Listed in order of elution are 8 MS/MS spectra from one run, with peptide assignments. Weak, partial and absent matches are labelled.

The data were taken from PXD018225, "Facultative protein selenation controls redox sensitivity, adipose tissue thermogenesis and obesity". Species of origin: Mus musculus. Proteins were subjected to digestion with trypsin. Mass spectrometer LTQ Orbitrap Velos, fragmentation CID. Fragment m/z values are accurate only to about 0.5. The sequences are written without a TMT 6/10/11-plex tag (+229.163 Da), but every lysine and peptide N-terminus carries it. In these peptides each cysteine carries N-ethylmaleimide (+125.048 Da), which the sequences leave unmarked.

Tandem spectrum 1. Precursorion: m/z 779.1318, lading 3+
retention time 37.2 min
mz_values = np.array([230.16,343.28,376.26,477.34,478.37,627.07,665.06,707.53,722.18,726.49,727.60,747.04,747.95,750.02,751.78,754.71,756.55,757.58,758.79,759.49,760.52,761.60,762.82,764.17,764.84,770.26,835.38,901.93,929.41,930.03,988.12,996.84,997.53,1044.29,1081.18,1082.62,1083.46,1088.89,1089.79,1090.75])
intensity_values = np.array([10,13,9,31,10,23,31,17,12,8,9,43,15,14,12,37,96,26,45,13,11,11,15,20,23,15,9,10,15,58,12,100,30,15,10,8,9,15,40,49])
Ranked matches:
#1 IPKPSRDELFTDTK selected as M+1, 60%
Neutral mass: 2334.374 Da (M+1 peak)
Annotated peaks:
343.28 → b1
376.26 → y1
477.34 → y2
478.37 → y2 isotope
627.07 → b7++
665.06 → y13+++
929.41 → b12++
996.84 → y13++
1082.62 → y7

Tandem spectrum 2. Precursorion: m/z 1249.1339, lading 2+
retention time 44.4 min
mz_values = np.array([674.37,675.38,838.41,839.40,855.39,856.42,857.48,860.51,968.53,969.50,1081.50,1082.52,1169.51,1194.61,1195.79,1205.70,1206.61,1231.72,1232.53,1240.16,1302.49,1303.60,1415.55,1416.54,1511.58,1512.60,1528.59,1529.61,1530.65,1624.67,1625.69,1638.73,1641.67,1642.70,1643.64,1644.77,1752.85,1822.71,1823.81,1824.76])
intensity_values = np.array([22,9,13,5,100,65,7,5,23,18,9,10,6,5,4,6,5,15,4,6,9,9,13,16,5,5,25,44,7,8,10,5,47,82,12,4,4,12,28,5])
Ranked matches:
#1 NTNDANSCQIIIPQNQVNR selected as M+1, 40%
#2 NTNDAN[Deamidated]SCQIIIPQNQVNR, 15%
#3 NTNDANSCQ[Deamidated]IIIPQNQVNR, 10%
#4 NTNDANSCQIIIPQN[Deamidated]QVNR, 10%
The extra dalton could be deamidation or an isotope peak.
Neutral mass: 2496.253 Da (M+1 peak)
Annotated peaks, taking the likeliest candidate:
674.37 → b4
675.38 → b4 isotope
838.41 → y7-NH3
839.40 → y7-NH3 isotope
855.39 → y7
856.42 → y7 isotope
968.53 → y8
969.50 → y8 isotope
1081.50 → y9
1194.61 → y10
1302.49 → b9
1303.60 → b9 isotope
1415.55 → b10
1511.58 → b11-NH3
1512.60 → b11-NH3 isotope
1528.59 → b11
1624.67 → b12-NH3
1625.69 → b12-NH3 isotope
1641.67 → b12
1822.71 → y15

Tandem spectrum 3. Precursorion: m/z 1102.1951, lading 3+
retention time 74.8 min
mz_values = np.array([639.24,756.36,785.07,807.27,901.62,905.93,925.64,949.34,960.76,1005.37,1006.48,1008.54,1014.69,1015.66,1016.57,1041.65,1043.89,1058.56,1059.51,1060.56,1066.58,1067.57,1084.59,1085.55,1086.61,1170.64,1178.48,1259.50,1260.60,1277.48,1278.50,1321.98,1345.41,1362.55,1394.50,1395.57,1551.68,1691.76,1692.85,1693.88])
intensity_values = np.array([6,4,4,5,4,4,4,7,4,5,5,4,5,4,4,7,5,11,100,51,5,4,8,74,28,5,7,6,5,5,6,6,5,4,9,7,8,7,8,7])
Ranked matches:
#1 MADDTADGLSAPHTPVTPGAASLCSFSSSR selected as M+1, 90%
Mods: only the fixed ones
Chemical formula: C136[13C]4H220N37[15N]O50S2
Matched intensity: 32%
Source protein: Inactive rhomboid protein 1 (Rhbdf1, Q6PIX5)
Species: Mus musculus
Neutral mass: 3303.563 Da (M+1 peak)
Residues the ladder does not order: M1-D7, G8-A11, P12-H13, T14-T17, P18-R30
Annotated peaks:
756.36 → b13++
949.34 → b7
1059.51 → b20-H2O++ or b20-NH3++
1259.50 → b11-H2O
1260.60 → b11-H2O isotope
1277.48 → b11
1394.50 → y13
1395.57 → y13 isotope

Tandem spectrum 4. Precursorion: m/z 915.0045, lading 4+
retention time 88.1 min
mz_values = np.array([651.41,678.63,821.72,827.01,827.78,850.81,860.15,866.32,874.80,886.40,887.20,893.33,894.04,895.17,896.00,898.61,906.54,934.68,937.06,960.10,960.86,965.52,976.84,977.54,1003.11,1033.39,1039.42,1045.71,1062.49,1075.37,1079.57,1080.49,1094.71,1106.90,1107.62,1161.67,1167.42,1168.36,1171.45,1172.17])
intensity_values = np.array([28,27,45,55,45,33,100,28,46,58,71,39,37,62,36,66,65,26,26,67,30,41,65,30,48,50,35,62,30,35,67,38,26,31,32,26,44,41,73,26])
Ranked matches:
#1 ALKLPSTGEGTQFYLFEHVDNAQQFK selected as M+1, 95%
Mods: only the fixed ones
Chemical formula: C160[13C]12H262N37[15N]3O47
Matched intensity: 30%
Source protein: Heme oxygenase 2 (Hmox2, O70252)
Species: Mus musculus
Neutral mass: 3655.989 Da (M+1 peak)
Residues the ladder does not order: A1-E9, G10-Q12, H18-V19, D20-Q23, Q24-K26
Annotated peaks:
651.41 → y3
678.63 → b9++
821.72 → b12++
895.17 → b13++
934.68 → y13++
976.84 → b14++
1033.39 → b15++
1079.57 → y7
1080.49 → y7 isotope
1106.90 → b16++
1161.67 → y8-NH3
1171.45 → b17++

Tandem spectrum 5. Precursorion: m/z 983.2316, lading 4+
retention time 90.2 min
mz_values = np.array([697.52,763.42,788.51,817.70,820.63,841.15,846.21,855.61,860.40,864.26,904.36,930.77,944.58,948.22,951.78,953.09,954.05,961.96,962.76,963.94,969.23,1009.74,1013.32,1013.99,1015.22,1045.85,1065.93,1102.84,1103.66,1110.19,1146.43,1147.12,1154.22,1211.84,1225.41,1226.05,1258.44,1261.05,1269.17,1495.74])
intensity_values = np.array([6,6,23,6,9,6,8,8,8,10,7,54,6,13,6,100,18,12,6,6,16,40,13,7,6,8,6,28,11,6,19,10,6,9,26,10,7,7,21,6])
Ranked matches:
#1 VEM[Oxidation]GTSSQNDVDMSWIPQETLNQINKAS[Phospho]PR, 80%
#2 VEM[Oxidation]GTSSQNDVDMSWIPQET[Phospho]LNQINKASPR, 5%
Same sequence; the site is what is uncertain.
Source protein: Translocon-associated protein subunit alpha (Ssr1, Q9CY50)
Species: Mus musculus
Neutral mass: 3928.897 Da
Annotated peaks, taking the likeliest candidate:
763.42 → b5
820.63 → b13++
855.61 → y13-H3PO4++
948.22 → b15-H2O++
953.09 → y14++
1009.74 → y15++
1013.32 → b16++
1102.84 → y16++
1146.43 → y17++
1211.84 → y18++
1269.17 → y19++

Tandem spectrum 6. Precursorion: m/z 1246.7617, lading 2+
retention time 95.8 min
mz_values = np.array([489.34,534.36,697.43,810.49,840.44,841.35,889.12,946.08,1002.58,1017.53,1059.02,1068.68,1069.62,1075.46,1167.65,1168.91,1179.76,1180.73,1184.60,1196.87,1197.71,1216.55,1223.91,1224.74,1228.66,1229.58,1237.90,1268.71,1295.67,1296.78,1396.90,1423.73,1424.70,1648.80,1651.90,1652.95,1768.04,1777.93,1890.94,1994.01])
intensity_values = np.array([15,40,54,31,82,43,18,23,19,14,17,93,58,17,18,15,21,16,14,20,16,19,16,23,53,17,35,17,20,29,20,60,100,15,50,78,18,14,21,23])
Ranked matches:
#1 LRPEDITQIQPQQ[Deamidated]LLLK, 45%
#2 LRPEDITQIQPQ[Deamidated]QLLLK, 20%
#3 LRPEDITQIQ[Deamidated]PQQLLLK, 15%
Neutral mass: 2491.509 Da
Annotated peaks, taking the likeliest candidate:
489.34 → y2
697.43 → y4-H2O or a4
840.44 → b5
841.35 → b5 isotope
946.08 → b14++
1002.58 → b15++
1059.02 → b16++
1069.62 → y7
1075.46 → y16++
1197.71 → y8
1237.90 → precursor-H2O++
1295.67 → b9
1423.73 → b10
1648.80 → b12
1652.95 → y12
1768.04 → y13
1777.93 → b13
1890.94 → b14
1994.01 → y15

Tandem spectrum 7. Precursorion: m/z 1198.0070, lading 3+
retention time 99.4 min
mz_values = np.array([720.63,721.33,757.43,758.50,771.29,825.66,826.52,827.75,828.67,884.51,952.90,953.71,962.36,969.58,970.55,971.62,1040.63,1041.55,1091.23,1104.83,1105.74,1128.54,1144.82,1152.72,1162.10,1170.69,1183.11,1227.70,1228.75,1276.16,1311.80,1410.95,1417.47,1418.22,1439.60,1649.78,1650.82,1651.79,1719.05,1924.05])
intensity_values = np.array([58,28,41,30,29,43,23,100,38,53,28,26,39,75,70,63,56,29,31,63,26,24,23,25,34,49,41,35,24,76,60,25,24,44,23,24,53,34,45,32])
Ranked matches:
#1 LEGEIKVPDVDISSPGINVEAPDIHMK selected as M+2, 75%
#2 LEGEIKVPDVDISSPGIN[Deamidated]VEAPDIHMK selected as M+1, 15%
The extra dalton could be deamidation or an isotope peak.
Source protein: AHNAK nucleoprotein (Ahnak, E9Q616)
Species: Mus musculus
Neutral mass: 3590.999 Da (M+2 peak)
Annotated peaks, taking the likeliest candidate:
720.63 → b9++
757.43 → y4
771.29 → b5
825.66 → y13++
827.75 → b11++
884.51 → b12++
969.58 → y6
1040.63 → y7
1041.55 → y7 isotope
1104.83 → b17++
1128.54 → b6
1152.72 → b18-H2O++ or y8-NH3
1162.10 → b18++
1227.70 → b7
1228.75 → b7 isotope
1276.16 → b20++
1417.47 → b23++
1439.60 → b9
1649.78 → y13

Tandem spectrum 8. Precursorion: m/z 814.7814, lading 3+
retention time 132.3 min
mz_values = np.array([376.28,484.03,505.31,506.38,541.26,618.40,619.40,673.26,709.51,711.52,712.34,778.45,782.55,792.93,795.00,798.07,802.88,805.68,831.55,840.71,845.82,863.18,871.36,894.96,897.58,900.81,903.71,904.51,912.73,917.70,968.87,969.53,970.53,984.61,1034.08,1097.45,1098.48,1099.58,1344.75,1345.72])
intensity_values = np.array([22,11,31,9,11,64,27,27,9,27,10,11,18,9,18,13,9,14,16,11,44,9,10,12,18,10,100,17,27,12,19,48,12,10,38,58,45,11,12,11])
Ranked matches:
#1 QNFMFSLPNITDSVIEK selected as M+1, 90%
Mods: only the fixed ones
Chemical formula: C105[13C]8H179N23[15N]2O32S
Matched intensity: 55%
Source protein: Interferon inducible GTPase 1C (Iigp1c, Q3UED7)
Species: Mus musculus
Neutral mass: 2441.322 Da (M+1 peak)
Residues the ladder does not order: Q1-F5, P8-I10, T11-S13
Annotated peaks:
376.28 → y1
505.31 → y2
506.38 → y2 isotope
618.40 → y3
673.26 → y10++
711.52 → b10++
863.18 → b13++
897.58 → b5
903.71 → b14-H2O++ or y14-NH3++
912.73 → b14++
968.87 → b15++
984.61 → b6
1097.45 → b7
1098.48 → b7 isotope
1344.75 → y10
1345.72 → y10 isotope